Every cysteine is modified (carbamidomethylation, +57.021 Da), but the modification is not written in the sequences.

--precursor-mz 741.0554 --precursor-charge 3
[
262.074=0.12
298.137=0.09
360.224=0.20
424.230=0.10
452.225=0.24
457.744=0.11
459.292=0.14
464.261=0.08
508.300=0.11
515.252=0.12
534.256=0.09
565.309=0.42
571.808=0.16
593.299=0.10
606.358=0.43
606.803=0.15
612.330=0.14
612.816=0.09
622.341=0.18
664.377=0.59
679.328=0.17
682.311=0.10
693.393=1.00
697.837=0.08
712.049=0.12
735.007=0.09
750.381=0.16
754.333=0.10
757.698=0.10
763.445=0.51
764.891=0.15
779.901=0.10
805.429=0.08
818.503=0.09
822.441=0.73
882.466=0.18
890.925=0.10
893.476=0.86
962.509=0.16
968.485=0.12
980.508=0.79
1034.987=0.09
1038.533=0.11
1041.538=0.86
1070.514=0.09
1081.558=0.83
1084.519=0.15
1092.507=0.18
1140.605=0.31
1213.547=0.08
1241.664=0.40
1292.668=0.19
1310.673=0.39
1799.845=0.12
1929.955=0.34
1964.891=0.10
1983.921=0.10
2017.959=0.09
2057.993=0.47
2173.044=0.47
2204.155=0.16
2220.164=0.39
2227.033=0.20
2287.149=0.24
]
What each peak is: 360.224 y3 +NVK, 459.292 y4 +V, 606.358 y5 +F, 693.393 y6 +S, 822.441 y7 +E, 893.476 y8 +A, 980.508 y9 +S, 1081.558 y10 +T, 452.225 b5, 565.309 b6 +I, 664.377 b7 +V, 763.445 b8 +V, 1041.538 b10 +YD, 1140.605 b11 +V, 1241.664 b12 +T, 764.891 b15(2+) +SAE, 612.330 b12-18(2+), 1310.673 b13-18, 424.230 a5
Leading candidate: GTHGVIVVYDVTSAESFVNVK
Estimated confidence: 0.99
Modified residues: none
Molecular formula: C100H157N25O32
Calculated mass: 2220.1426 Da
Matched intensity: 57%
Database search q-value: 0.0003
Protein match: Ras-related protein Rab-35 (RAB35, Q15286)
Species: Homo sapiens
Neutral mass: 2220.144 Da
Residues the ladder does not order: G1-V5, Y9-D10, N19-K21

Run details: Sampled organism(s): Homo sapiens. For digestion, trypsin was used. The measurements were made on timsTOF Pro. Where isotope peaks gave a fragment's charge, it was converted to its singly charged m/z.